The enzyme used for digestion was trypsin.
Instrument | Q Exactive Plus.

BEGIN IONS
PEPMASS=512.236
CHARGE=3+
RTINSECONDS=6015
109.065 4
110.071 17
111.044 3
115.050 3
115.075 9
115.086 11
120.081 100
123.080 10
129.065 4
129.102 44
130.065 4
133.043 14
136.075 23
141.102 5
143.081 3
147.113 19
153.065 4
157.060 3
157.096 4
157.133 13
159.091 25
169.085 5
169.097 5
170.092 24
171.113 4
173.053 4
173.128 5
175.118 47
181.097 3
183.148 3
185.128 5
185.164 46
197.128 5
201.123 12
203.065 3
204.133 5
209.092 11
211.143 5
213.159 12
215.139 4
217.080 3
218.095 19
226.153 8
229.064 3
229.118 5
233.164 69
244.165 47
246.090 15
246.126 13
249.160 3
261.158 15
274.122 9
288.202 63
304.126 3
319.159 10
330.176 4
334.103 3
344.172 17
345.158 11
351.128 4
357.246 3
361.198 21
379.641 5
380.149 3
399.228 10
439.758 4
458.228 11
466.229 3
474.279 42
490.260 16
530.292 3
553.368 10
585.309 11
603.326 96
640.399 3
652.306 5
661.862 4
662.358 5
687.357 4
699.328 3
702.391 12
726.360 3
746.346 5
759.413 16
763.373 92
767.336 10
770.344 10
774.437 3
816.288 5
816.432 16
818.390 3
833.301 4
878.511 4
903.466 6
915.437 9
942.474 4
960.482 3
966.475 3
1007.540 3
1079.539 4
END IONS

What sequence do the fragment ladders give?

Precursor m/z 512.236, charge 3+, neutral mass 1533.686 Da.

y fragments, read from the C-terminus, starting with one water and one proton (19.018):
y1 175.118: +156.100 = R
y2 361.198: +186.080 = W
y3 474.279: +113.081 = L/I
y4 603.326: +129.047 = E
y5 702.391: +99.065 = V
y6 759.413: +57.022 = G
y7 816.432: +57.019 = G
y8 903.466: +87.034 = S
y9 960.482: +57.016 = G
Interval from the last y ion to the full peptide (MH+): 574.21 = an open gap

From the N-terminus, the b series, with one proton (1.007) as its origin:
b2 246.090: +245.083 = a gap (could be M + N, in either order)
b3 345.158: +99.068 = V
b? 833.301: +488.143 = an open gap

Across the two ladders, b 345.158 to the complement of y 960.482: 230.06 = possibly D + D

What the steps support is [245.083]V[230.06]GSGGVELWR; they leave the rest open. Each L may be isoleucine.

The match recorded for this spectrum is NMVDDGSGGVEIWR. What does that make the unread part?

Gap 245.083 -> NM (245.083)
Gap 230.06 -> DD (230.054)
Whole peptide: calculated 1533.688 Da, measured 1533.686.

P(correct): 99%
Fragment ions:
Imm-W: 159.091
y1: 175.118
a2: 218.095
b2-NH3: 229.064
b2: 246.090
y2-NH3: 344.172
b3: 345.158
y2: 361.198
y3: 474.279
y4-H2O: 585.309
y4: 603.326
y5: 702.391
y6: 759.413
b9-NH3: 816.288
y7: 816.432
b9: 833.301
y8: 903.466
y9-H2O: 942.474
y9: 960.482